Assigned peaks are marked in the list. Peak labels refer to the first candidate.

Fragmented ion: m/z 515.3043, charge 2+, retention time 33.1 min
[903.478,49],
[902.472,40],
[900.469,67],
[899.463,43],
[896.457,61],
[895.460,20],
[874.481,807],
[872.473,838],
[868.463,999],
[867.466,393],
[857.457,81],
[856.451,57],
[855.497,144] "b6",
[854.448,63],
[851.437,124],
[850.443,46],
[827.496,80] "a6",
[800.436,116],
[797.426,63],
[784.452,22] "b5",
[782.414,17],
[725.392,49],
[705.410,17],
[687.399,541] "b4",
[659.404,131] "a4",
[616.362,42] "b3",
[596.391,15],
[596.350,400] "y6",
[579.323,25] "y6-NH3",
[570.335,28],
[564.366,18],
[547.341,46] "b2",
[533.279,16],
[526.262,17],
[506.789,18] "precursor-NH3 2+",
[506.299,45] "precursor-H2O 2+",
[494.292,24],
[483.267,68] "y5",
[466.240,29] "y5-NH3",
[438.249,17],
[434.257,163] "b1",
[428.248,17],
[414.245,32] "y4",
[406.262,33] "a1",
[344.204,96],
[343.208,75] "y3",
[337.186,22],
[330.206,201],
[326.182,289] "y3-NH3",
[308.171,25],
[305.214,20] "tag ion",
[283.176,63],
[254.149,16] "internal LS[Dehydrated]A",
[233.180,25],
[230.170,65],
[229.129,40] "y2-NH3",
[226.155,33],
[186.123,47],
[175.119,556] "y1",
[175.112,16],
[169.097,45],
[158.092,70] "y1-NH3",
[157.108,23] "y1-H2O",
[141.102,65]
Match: [TMTpro]-ELS[Dehydrated]APAR - 0.90
Modifications: a TMTpro tag on the N-terminus and dehydration on S3
Molecular formula: C39[13C]7H77N11[15N]2O13
Precursor error: +0.1 ppm
Protein: Iron-sulfur cluster assembly enzyme ISCU (ISCU, Q9H1K1)
Residues: 27-33
Taxon: Homo sapiens

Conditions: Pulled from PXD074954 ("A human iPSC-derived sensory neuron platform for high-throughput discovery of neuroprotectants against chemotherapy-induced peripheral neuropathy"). Sample source (organism): Homo sapiens. Sample details: run type: fraction series; extract: Fe-NTA phosphopeptide enrichment; fraction: 7. Proteins were subjected to digestion with trypsin. The instrument was Orbitrap Ascend, and the fragmentation method was HCD.